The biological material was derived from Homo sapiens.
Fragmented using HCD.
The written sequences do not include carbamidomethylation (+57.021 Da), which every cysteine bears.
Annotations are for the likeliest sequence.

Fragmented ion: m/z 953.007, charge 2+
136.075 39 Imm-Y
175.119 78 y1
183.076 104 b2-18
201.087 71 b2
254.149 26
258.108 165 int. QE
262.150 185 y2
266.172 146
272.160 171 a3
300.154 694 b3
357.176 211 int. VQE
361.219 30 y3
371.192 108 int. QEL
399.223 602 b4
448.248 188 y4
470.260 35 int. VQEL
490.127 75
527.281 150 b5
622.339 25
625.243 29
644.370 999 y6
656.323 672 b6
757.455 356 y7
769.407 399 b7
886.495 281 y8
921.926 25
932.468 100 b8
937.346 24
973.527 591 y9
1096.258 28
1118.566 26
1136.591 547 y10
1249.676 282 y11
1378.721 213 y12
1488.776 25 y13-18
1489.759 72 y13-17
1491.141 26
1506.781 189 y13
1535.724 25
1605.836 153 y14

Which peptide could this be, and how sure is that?
(ac)-SAVVQELYSELPVSVSR [almost certain]